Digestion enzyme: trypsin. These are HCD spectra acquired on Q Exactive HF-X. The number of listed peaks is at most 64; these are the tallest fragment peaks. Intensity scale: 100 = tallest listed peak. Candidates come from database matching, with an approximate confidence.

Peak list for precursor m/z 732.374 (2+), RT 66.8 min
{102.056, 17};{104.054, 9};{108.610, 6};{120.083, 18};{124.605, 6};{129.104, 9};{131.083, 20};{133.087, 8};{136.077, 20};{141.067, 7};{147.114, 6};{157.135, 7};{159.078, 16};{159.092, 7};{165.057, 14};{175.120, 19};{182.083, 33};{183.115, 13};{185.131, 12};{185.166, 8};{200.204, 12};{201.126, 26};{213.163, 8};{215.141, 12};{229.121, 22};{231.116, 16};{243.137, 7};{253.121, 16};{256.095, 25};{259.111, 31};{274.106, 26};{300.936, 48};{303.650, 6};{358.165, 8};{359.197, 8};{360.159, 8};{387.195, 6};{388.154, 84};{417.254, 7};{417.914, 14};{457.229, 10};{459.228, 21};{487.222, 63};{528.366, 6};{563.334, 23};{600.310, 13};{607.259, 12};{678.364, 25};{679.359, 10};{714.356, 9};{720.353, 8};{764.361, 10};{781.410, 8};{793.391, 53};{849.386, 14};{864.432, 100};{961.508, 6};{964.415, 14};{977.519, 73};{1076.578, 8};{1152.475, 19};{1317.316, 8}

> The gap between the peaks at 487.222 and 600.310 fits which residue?
Gap 113.088: leucine or isoleucine (L/I), residue mass 113.084.

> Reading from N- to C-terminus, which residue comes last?
Arginine (R).

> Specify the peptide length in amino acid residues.
Its length is 12 residues.

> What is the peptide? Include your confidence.
[-17.0265]-QFEVLADDFQIR
Confidence in the match: 99%
Runners-up: none

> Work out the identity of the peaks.
102.056,imm. E
120.083,imm. F
157.135,int(LA-CO)
175.120,y1
185.131,int(LA)
185.166,int(VL-CO)
201.126,int(EV-CO)
213.163,int(VL)
229.121,int(EV)
231.116,a2
259.111,b2
360.159,a3
388.154,b3
459.228,a4
487.222,b4
563.334,y4
600.310,b5
678.364,y5
793.391,y6
864.432,y7
977.519,y8
1076.578,y9